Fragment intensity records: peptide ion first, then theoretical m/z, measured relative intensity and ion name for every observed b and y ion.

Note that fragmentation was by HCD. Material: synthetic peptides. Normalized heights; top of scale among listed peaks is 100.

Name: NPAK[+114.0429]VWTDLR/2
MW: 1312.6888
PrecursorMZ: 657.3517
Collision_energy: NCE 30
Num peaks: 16
175.119 11 y1
212.103 29 b2
283.140 10 b3
288.203 89 y2
403.230 7 y3
504.278 22 y4
525.278 17 b4
551.804 13 y8++
600.330 100 y9++
624.346 13 b5
690.357 67 y5
789.425 86 y6
810.426 8 b6
1026.500 9 b8
1031.563 46 y7
1102.600 31 y8

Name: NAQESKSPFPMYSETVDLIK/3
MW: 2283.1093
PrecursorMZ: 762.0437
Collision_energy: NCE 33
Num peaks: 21
147.113 48 y1
186.087 37 b2
260.197 17 y2
314.146 30 b3
373.281 8 y3
443.188 21 b4
488.308 26 y4
543.764 11 b10++
648.331 52 y11++
658.315 10 b6
688.424 32 y6
745.348 41 b7
817.467 22 y7
842.400 8 b8
904.499 73 y8
921.471 9 y16++
989.469 52 b9
1067.562 100 y9
1198.602 21 y10
1295.655 53 y11
1539.776 6 y13

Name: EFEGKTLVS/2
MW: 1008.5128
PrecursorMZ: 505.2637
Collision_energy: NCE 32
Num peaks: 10
106.050 100 y1
205.118 39 y2
277.118 27 b2
406.161 6 b3
547.345 4 y5
591.277 8 b5
604.366 44 y6
692.325 10 b6
733.409 44 y7
805.409 28 b7

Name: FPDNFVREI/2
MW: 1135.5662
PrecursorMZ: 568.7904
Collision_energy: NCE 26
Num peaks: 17
132.102 2 y1
245.128 6 b2
360.155 4 b3
417.246 8 y3
438.722 4 b7++
474.198 4 b4
495.256 100 y8++
503.243 4 b8++
516.314 10 y4
621.267 2 b5
663.382 8 y5
720.335 1 b6
777.425 13 y6
876.436 2 b7
892.452 35 y7
989.505 16 y8
1005.479 1 b8

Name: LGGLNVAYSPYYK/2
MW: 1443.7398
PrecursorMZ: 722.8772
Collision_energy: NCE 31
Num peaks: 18
147.113 7 y1
171.113 19 b2
228.134 69 b3
310.176 29 y2
341.218 6 b4
455.261 12 b5
473.239 7 y3
554.330 10 b6
570.292 88 y4
625.367 3 b7
657.324 42 y5
820.388 40 y6
891.425 100 y7
990.493 28 y8
1104.536 36 y9
1217.620 2 y10
1274.642 4 y11
1331.663 8 y12

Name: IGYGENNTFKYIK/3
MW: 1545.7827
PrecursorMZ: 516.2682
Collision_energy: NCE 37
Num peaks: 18
147.113 100 y1
171.113 40 b2
260.197 70 y2
400.239 2 y6++
423.260 54 y3
457.261 4 y7++
514.282 16 y8++
551.355 31 y4
578.803 6 y9++
607.314 39 y10++
688.846 8 y11++
698.424 28 y5
717.357 13 y12++
799.471 24 y6
913.514 20 y7
1027.557 26 y8
1213.621 26 y10
1287.600 3 b11

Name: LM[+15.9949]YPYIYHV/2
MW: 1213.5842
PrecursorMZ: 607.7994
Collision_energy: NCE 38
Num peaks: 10
255.145 80 y2
261.127 100 b2
396.208 7 y6++
418.208 32 y3
424.190 23 b3
531.293 10 y4
684.306 1 b5
694.356 8 y5
791.409 19 y6
954.472 5 y7

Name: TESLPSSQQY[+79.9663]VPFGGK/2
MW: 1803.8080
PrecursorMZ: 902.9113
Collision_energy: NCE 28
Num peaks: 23
147.113 3 y1
204.134 5 y2
231.098 28 b2
261.156 19 y3
318.130 41 b3
408.224 6 y4
431.214 5 b4
505.277 94 y5
595.766 3 y10++
604.345 10 y6
639.282 1 y11++
687.808 100 y12++
744.350 10 y13++
830.389 1 b8
847.375 12 y7
975.434 8 y8
1103.492 1 y9
1190.524 11 y10
1201.477 1 b10
1277.556 13 y11
1300.546 3 b11
1374.609 63 y12
1574.725 2 y14

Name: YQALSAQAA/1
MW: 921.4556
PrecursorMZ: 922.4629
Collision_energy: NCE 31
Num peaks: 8
289.151 7 y3
292.129 53 b2
363.166 100 b3
476.250 13 b4
563.282 6 b5
634.320 11 b6
762.378 5 b7
833.415 5 b8

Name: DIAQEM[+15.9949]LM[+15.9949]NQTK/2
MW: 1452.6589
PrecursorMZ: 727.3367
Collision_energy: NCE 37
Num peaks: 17
147.113 16 y1
229.118 100 b2
248.160 27 y2
300.155 19 b3
376.219 10 y3
428.214 4 b4
490.262 39 y4
557.257 5 b5
577.763 2 y9++
637.297 31 y5
704.292 1 b6
750.381 22 y6
817.376 2 b7
897.417 11 y7
1026.459 14 y8
1154.518 2 y9
1225.555 3 y10

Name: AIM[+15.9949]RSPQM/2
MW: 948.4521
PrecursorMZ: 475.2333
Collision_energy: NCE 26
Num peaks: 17
150.058 26 y1
185.128 36 b2
278.117 3 y2
288.152 5 b5++
332.164 6 b3
336.679 12 b6++
375.170 18 y3
383.173 6 y6++
400.708 49 b7++
439.715 14 y7++
462.202 4 y4
488.265 9 b4
575.297 32 b5
618.303 18 y5
672.350 3 b6
765.338 100 y6
800.408 33 b7

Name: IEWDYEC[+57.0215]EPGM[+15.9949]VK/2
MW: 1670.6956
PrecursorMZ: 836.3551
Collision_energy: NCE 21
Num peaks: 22
147.113 4 y1
243.134 20 b2
246.181 5 y2
393.217 1 y3
429.213 6 b3
450.238 2 y4
544.240 9 b4
547.291 32 y5
564.739 2 y9++
676.333 7 y6
707.304 8 b5
715.292 54 y11++
779.813 5 y12++
836.364 100 y7
965.407 15 y8
996.377 2 b7
1125.419 7 b8
1128.470 11 y9
1243.497 11 y10
1426.529 2 b11
1429.576 9 y11
1525.597 1 b12